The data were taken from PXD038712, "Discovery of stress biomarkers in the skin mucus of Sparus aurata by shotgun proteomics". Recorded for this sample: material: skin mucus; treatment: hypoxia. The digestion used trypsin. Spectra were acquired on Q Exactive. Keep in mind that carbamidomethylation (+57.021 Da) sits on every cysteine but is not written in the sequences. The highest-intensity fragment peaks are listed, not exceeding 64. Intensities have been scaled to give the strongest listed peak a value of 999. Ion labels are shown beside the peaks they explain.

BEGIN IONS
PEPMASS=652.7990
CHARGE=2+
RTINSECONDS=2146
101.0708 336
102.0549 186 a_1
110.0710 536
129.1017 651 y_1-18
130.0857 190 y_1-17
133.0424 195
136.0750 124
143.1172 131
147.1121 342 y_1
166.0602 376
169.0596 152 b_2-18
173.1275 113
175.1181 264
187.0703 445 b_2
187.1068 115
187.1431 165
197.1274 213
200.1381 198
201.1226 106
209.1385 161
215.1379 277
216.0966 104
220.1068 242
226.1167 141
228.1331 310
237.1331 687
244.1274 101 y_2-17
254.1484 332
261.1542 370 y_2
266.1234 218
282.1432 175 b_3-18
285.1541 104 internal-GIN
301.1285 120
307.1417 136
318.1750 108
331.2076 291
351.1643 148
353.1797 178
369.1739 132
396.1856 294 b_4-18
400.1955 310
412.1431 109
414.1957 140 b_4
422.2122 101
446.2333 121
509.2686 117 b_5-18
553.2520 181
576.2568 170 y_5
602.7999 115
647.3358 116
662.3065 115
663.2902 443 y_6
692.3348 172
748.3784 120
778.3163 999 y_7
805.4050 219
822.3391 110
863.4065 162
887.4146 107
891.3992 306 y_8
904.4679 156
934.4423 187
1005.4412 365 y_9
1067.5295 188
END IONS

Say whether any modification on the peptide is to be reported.
The answer is no.

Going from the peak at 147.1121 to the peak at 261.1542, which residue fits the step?
With a residue mass of 114.0429, asparagine (N) matches the gap of 114.0421.

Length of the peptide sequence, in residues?
A total of 12 residues.

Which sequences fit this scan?
EGINIDSGEENK
Estimated probability: 0.99
Not ruled out: -

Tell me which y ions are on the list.
y1, y2, y5, y6, y7, y8 and y9.

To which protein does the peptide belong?
Crystallin beta-gamma domain containing 1a (crybg1a, A0A671W128), residues 1783 to 1794.